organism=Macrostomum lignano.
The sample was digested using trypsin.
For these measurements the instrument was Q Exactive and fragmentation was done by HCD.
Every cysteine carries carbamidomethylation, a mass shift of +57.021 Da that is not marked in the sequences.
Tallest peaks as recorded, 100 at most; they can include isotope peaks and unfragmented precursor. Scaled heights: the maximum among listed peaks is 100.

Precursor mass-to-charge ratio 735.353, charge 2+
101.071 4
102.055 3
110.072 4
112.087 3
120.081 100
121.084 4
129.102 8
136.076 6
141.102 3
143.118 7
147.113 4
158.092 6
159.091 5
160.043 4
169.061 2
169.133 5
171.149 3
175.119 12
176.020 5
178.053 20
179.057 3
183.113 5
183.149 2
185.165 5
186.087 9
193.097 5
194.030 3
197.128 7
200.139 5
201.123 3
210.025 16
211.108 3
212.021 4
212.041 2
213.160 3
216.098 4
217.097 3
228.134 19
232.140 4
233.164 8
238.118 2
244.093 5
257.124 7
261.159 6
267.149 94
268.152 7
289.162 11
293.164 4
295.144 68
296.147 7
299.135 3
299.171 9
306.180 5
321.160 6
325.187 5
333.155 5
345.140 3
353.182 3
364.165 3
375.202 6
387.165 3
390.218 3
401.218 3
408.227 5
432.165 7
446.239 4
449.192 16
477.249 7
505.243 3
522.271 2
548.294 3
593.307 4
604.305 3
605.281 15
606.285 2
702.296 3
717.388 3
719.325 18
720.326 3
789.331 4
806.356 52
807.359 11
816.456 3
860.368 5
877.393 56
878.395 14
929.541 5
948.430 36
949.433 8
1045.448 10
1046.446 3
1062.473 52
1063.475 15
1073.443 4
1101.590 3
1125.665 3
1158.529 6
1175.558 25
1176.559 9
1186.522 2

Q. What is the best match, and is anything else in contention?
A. FFLNAASNGVCGGR
Estimated probability: 99%
Not ruled out: none in contention

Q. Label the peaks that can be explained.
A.
175.119,y1 +R
232.140,y2 +G
289.162,y3 +G
449.192,y4 +C
605.281,y6 +GV
719.325,y7 +N
806.356,y8 +S
877.393,y9 +A
948.430,y10 +A
1062.473,y11 +N
1175.558,y12 +L
295.144,b2 +FF
408.227,b3 +L
522.271,b4 +N
593.307,b5 +A
158.092,y1-NH3
432.165,y4-NH3
702.296,y7-NH3
789.331,y8-NH3
860.368,y9-NH3
1045.448,y11-NH3
1158.529,y12-NH3
390.218,b3-H2O
505.243,b4-NH3
267.149,a2
186.087,int NA
200.139,int LN-CO
228.134,int LN
233.164,int FL-CO
257.124,int NAA
261.159,int FL
299.171,int LNA
375.202,int FLN
446.239,int FLNA
112.087,imm. R-NH3
120.081,imm. F
121.084,imm. F 13C
268.152,a2 13C
296.147,b2 13C
606.285,y6 13C
720.326,y7 13C
807.359,y8 13C
878.395,y9 13C
949.433,y10 13C
1046.446,y11-NH3 13C
1063.475,y11 13C
1176.559,y12 13C

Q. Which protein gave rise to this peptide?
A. CUB domain-containing protein (BOX15_Mlig002479g2, A0A267DXC9), residues 35 to 48 (other genes whose proteins hold it: 1).

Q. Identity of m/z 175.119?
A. Peak at m/z 175.119, assigned y1: the last residue (R), charge 1+.

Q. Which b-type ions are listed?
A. b2, b3, b4 and b5.